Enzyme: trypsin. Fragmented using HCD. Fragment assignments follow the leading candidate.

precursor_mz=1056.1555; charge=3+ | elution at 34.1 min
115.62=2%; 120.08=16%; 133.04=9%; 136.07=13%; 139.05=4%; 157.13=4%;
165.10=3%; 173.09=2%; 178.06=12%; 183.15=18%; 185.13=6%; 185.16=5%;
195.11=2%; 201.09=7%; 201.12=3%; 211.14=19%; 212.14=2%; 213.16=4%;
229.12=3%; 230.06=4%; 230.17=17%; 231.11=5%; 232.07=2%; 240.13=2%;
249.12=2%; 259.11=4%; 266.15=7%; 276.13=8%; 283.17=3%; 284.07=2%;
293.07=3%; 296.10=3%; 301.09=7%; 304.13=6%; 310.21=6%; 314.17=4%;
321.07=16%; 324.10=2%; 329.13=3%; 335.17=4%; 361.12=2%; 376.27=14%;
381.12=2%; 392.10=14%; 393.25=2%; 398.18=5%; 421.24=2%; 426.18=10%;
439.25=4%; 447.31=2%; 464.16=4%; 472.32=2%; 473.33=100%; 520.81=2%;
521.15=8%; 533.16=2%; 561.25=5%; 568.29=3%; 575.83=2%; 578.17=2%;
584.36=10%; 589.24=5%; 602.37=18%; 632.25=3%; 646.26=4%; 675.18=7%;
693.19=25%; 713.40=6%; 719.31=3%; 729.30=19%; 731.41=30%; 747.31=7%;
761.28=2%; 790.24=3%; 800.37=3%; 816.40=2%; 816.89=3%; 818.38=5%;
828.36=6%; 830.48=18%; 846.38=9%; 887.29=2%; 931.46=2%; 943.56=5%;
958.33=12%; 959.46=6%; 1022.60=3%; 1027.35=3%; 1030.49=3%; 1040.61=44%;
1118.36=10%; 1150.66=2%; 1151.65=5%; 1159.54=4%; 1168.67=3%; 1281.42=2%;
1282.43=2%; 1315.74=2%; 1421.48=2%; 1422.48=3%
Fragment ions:
imm F 120.08
a1 133.04
imm Y 136.07
int(LA-CO) 157.13
int(AE-CO) 173.09
int(PL-CO) 183.15
int(LA) 185.13
int(VL-CO) 185.16
int(PP) 195.11
int(AE) 201.09
int(TV) 201.12
int(PL) 211.14
int(VL) 213.16
int(VE) 229.12
whole tag 230.17
int(C[Carbamidomethyl]A) 232.07
int(PPA) 266.15
int(FQ) 276.13
a2 293.07
int(C[Carbamidomethyl]Y-CO) 296.10
int(PLV) 310.21
int(LAE) 314.17
b2 321.07
int(C[Carbamidomethyl]Y) 324.10
int(PAC[Carbamidomethyl]) 329.13
int(C[Carbamidomethyl]AE) 361.12
y1 376.27
int(C[Carbamidomethyl]YG) 381.12
b3 392.10
int(PPAC[Carbamidomethyl]) 426.18
int(PLVE) 439.25
y2 473.33
y7²⁺ 520.81
b4 521.15
int(PLVEE) 568.29
y8-H2O²⁺ 575.83
b5 578.17
y3-H2O 584.36
int(PPAC[Carbamidomethyl]Y) 589.24
y3 602.37
int(PPAC[Carbamidomethyl]YG) 646.26
b6-H2O 675.18
b6 693.19
y4-H2O 713.40
y4 731.41
b7 790.24
y5 830.48
b8 887.29
y6 943.56
b9 958.33
y7-H2O 1022.60
y7 1040.61
b10 1118.36
y8-H2O 1150.66
y8-NH3 1151.65
y8 1168.67
b11 1281.42
b11 M+1 1282.43
y9 1315.74
b13-H2O 1421.48
b13-H2O M+1 1422.48
First choice: C[Carbamidomethyl]C[Carbamidomethyl]AEGDPPAC[Carbamidomethyl]YGTVLAEFQPLVEEPK[TMT6plex]
How sure: confident
Runners-up: -
Mods: carbamidomethylation on C1, carbamidomethylation on C2, carbamidomethylation on C10 and a TMT 6/10/11-plex tag on K26
Formula: C135[13C]4H213N32[15N]O45S3
Mass error: -6.7 ppm
Explained intensity: 77%
Order taken from the database: G12-E17